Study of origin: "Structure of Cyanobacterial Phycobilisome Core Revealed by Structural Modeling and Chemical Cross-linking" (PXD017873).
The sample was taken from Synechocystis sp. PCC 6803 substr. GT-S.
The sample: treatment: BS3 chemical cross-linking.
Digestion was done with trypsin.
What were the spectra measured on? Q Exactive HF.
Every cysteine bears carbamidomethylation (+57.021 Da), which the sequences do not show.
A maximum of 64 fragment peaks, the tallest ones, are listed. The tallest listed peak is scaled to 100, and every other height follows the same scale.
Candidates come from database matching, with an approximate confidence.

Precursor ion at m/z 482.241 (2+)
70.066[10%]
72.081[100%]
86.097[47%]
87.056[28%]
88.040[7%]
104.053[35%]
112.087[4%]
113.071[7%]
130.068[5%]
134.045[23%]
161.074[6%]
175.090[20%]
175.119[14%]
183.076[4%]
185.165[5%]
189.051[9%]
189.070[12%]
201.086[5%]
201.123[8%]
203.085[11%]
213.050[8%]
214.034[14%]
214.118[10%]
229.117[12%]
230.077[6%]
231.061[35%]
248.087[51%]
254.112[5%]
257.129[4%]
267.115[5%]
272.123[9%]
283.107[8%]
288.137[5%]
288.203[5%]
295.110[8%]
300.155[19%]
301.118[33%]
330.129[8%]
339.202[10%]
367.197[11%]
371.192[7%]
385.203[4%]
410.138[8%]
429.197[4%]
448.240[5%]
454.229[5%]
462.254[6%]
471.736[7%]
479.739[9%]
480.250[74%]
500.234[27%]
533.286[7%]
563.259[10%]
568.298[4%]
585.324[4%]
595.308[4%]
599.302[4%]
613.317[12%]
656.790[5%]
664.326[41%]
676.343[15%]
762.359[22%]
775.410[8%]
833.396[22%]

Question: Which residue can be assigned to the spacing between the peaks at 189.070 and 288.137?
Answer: With a residue mass of 99.068, valine (V) matches the gap of 99.067.

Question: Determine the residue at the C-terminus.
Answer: Arginine [R].

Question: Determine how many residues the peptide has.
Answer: 8 residues.

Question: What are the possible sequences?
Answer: GMVLDCLR (high)

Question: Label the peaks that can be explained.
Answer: y(1) +R = 175.119, y(2) +L = 288.203, y(4) +DC = 563.259, y(5) +L = 676.343, y(6) +V = 775.410, b(2) +GM = 189.070, b(3) +V = 288.137, a(2) = 161.074, Imm-V = 72.081, Imm-L/I = 86.097, Imm-D = 88.040, Imm-M = 104.053, Imm-R-NH3 = 112.087

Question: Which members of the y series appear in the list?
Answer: y1, y2, y4, y5 and y6.